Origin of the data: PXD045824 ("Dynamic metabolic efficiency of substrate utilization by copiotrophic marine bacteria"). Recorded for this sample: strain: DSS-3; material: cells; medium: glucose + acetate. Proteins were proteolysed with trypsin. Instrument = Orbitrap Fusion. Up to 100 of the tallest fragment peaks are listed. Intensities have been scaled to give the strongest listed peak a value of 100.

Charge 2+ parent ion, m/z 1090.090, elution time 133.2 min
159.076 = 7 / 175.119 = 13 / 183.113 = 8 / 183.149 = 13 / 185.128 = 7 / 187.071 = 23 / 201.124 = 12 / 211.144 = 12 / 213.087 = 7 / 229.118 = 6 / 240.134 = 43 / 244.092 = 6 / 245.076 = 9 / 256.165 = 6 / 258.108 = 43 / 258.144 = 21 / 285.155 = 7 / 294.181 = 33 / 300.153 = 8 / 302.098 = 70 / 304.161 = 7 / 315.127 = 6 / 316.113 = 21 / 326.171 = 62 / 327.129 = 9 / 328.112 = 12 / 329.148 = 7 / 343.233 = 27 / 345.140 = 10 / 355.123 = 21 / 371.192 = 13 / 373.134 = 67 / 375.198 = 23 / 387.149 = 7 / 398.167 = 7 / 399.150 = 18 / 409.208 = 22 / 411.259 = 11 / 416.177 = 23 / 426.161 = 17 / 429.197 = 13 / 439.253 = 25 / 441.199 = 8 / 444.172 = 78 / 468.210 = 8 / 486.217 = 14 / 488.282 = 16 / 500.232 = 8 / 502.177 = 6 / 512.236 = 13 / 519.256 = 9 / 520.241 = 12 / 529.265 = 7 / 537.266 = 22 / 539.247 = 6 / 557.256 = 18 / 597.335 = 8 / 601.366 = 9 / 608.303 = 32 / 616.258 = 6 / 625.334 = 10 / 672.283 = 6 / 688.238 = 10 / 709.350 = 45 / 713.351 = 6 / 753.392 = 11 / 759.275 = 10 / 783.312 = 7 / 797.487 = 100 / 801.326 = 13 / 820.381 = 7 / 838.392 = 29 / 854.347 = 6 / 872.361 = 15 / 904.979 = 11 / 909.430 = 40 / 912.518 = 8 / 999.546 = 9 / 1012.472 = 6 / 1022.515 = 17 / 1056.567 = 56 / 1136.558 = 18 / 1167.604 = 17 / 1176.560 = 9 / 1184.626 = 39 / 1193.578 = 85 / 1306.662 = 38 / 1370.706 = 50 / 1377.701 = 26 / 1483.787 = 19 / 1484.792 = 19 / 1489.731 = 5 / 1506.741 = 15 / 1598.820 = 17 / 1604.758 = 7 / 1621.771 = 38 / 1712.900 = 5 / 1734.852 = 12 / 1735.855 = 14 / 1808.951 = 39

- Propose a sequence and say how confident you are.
  VTGLPLDLWQGSDPVLLAER
Confidence: 99%

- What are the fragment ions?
  175.119 → y1
304.161 → y2
375.198 → y3
488.282 → y4
601.366 → y5
797.487 → y7
912.518 → y8
999.546 → y9
1056.567 → y10
1184.626 → y11
1370.706 → y12
1483.787 → y13
1598.820 → y14
1808.951 → y16
904.979 → y16(2+)
201.124 → b2
258.144 → b3
1167.604 → y11-NH3
183.113 → b2-H2O
240.134 → b3-H2O
326.171 → internal PLD
439.253 → internal LPLD
625.334 → internal PLDLW
753.392 → internal PLDLWQ
1484.792 → y13 M+1
Looks chimeric with: ADDAAIDEALGNLAETAQDFK/2 at m/z 1089.51, with b2 187.071, y2 294.181, b3 302.098, b4 373.134, y3 409.208, b5 444.172, y4 537.266, b6 557.256, y5 608.303, b7 672.283, y6 709.350, b8 801.326, y7 838.392, b9 872.361, y8 909.430, y9 1022.515, y10 1136.558, y11 1193.578, y12 1306.662, y13 1377.701, y14 1506.741, y15 1621.771, y16 1734.852